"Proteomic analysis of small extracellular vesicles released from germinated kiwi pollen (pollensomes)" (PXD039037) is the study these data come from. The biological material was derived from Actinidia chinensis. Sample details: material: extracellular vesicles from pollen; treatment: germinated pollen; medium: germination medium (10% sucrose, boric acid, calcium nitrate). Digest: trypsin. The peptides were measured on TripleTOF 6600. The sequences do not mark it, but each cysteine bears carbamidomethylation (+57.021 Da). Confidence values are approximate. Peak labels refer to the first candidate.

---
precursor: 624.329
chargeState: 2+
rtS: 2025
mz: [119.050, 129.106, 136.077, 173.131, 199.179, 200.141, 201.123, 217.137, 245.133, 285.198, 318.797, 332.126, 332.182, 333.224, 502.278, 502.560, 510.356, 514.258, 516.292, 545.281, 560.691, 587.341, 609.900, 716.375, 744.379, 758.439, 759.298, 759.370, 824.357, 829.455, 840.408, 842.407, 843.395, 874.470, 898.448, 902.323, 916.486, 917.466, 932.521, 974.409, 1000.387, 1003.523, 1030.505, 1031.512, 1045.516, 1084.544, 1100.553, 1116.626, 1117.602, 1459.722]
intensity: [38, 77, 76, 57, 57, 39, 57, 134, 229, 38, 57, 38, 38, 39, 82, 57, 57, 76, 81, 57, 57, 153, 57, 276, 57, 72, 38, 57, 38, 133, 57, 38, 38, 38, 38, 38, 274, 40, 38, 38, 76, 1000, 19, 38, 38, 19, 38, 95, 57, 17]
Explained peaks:
m/z 516.292: y4
m/z 587.341: y5 +A
m/z 716.375: y6 +E
m/z 829.455: y7 +L
m/z 916.486: y8 +S
m/z 1003.523: y9 +S
m/z 1116.626: y10 +I
m/z 245.133: b2 +MI
m/z 217.137: a2
m/z 201.123: int IS
Suggested sequence: MISSLEAPLMR [high, 99%]
Modified residues: none
Calculated monoisotopic mass: 1246.6414 Da
Share of listed intensity explained: 56%
Backbone bonds with an ion: 7 of 10
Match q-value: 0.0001
Taxon: Actinidia chinensis